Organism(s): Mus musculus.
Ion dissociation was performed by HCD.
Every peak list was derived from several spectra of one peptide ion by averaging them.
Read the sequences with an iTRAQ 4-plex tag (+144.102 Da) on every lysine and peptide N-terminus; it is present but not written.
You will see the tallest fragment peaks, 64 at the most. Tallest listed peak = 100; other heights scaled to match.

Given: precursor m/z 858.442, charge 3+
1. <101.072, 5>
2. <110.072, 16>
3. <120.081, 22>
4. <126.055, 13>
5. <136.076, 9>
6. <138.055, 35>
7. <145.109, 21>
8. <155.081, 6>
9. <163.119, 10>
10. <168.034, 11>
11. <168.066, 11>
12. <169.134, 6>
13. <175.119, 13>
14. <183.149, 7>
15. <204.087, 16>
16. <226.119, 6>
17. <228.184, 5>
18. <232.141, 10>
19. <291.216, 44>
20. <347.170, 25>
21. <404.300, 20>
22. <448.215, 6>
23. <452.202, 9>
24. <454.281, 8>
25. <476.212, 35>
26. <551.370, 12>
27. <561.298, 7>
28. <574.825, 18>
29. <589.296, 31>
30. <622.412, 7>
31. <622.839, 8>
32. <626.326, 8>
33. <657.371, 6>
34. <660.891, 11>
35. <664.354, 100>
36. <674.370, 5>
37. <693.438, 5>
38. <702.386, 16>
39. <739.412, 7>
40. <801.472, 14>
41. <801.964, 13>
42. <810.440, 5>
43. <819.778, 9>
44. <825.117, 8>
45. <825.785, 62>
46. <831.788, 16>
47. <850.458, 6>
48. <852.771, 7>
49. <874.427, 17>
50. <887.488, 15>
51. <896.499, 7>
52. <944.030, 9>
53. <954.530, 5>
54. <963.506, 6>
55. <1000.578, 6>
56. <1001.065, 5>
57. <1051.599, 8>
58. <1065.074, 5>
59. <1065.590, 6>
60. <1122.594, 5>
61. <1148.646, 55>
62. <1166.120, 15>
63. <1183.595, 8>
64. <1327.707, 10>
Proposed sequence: SDELLGDLTRT(+79.97)PPSSSAAFLK - 90% or SDELLGDLT(+79.97)RTPPSSSAAFLK - 5%
Too few site-determining ions to place the modification firmly.
PTMs: phosphorylation on T11
Chemical formula: C104[13C]6H182N27[15N]2O39P
Monoisotopic mass: 2572.3029 Da
Matched intensity: 68%
Protein match: Pleckstrin homology-like domain family B member 2 (Phldb2, Q8K1N2)
Location: 536-556
Species: Mus musculus
Order taken from the database: G6-D7, L8-R10
Marked peaks (first sequence):
120.081: immonium F
145.109: cleaved tag
232.141: b1
291.216: y1
347.170: b2
404.300: y2
448.215: a3
476.212: b3
551.370: y3
561.298: a4
574.825: y10^2
589.296: b4
622.412: y4
622.839: b10^2
664.354: b11-H3PO4^2
693.438: y5
702.386: b5
801.472: y14-H3PO4^2
801.964: y14-H3PO4^2 M+1
825.785: parent-H3PO4^3
850.458: y14^2
852.771: parent-NH3^3
874.427: b7
887.488: y16-H3PO4^2
944.030: y17-H3PO4^2
954.530: y8
1000.578: y18-H3PO4^2
1001.065: y18-H3PO4^2 M+1
1051.599: y9
1065.074: y19-H3PO4^2
1065.590: y19-H3PO4^2 M+1
1122.594: y20-H3PO4^2
1148.646: y10
1327.707: b11-H3PO4